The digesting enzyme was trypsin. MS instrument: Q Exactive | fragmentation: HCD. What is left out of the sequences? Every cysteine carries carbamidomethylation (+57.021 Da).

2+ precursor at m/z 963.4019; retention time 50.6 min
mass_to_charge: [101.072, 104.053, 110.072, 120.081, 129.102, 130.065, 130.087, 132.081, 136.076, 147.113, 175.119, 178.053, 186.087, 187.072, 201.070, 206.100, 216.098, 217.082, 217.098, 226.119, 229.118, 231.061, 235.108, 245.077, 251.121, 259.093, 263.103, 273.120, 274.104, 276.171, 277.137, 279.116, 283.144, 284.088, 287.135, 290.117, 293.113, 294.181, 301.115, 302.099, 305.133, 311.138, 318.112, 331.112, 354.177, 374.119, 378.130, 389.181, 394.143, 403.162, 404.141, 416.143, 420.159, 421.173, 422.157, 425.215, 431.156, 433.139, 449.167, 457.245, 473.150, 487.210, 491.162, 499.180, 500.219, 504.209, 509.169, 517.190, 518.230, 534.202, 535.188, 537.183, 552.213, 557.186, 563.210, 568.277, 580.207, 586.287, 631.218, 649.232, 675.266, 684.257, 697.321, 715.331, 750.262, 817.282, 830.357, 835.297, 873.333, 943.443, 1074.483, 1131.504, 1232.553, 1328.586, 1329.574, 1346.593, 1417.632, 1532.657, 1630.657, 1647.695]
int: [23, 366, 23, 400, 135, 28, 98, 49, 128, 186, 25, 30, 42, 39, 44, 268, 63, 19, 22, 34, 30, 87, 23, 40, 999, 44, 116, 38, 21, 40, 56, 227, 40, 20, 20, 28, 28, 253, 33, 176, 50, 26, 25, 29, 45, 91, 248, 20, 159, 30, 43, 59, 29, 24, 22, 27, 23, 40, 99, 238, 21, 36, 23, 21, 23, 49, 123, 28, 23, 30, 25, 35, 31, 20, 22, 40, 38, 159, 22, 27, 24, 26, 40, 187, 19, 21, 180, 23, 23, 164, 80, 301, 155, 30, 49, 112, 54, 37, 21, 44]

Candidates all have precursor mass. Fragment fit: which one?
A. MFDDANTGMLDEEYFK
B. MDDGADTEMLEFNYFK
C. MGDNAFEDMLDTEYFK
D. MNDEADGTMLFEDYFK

Chosen: A (MFDDANTGMLDEEYFK). The b and y ions that match come to 18 for A, 3 for B, 4 for C and 3 for D.

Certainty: almost certain
Labelled peaks:
104.053  immonium M
120.081  immonium F
129.102  y1-H2O
130.087  y1-NH3
136.076  immonium Y
147.113  y1
186.087  internal AN
187.072  internal DA
216.098  internal NT
217.082  internal DE-CO
229.118  internal LD
231.061  internal DD
235.108  internal FD-CO
245.077  internal DE
251.121  a2
259.093  internal EE
263.103  internal FD
273.120  internal NTG
276.171  y2-H2O
279.116  b2
283.144  internal YF-CO
287.135  internal ANT
290.117  internal TGM
293.113  internal EY
294.181  y2
301.115  internal DAN
302.099  internal DDA
311.138  internal YF
374.119  internal DEE
378.130  internal FDD
394.143  b3
416.143  internal DDAN
422.157  internal EEY
449.167  internal FDDA
457.245  y3
491.162  b4-H2O
509.169  b4
537.183  internal DEEY
552.213  a5
568.277  y4-H2O
580.207  b5
586.287  y4
697.321  y5-H2O
715.331  y5
830.357  y6
835.297  b8-NH3
943.443  y7
1074.483  y8
1131.504  y9
1232.553  y10
1328.586  y11-H2O
1329.574  y11-NH3
1346.593  y11
1417.632  y12
1532.657  y13
1630.657  y14-NH3
1647.695  y14